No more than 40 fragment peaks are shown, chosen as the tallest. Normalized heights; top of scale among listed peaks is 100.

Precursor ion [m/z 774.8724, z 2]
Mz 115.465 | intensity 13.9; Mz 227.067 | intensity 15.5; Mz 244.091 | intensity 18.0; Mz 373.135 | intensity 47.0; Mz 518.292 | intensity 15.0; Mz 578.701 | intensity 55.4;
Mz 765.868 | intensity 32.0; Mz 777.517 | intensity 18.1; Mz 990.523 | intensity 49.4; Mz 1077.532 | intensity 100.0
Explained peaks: 518.292 [y5], 990.523 [y9], 1077.532 [y10 +S], 244.091 [b2 +QD], 373.135 [b3 +E], 227.067 [b2-NH3], 765.868 [prec-H2O 2+]
Top hit: QDEVSTEELGNVTK
Confidence: 90%
Modified residues: none | Elemental formula: C63H105N17O28 | Theoretical neutral mass: 1547.7315 Da | Error: -0.8 ppm | Bonds covered: 5 of 13 | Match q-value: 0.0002 | Source protein: UBP3-associated protein BRE5 (BRE5, P53741) | Protein positions: 248-261 | Species: Saccharomyces cerevisiae | Measured neutral mass: 1547.730 Da | Residues whose order the peaks leave open: Q1-D2, T6-L9, G10-K14

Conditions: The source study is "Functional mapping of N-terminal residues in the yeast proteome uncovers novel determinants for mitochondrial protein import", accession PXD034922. Origin (species): Saccharomyces cerevisiae. Conditions of this sample: strain: BY4741; material: cells; genotype: MAK3-protein A tagged; treatment: bait Mak3p (NatC); extract: IgG affinity purification of translating ribosomes (sel-TRAP). The digestion used trypsin. Note that the data were acquired on Q Exactive with HCD fragmentation.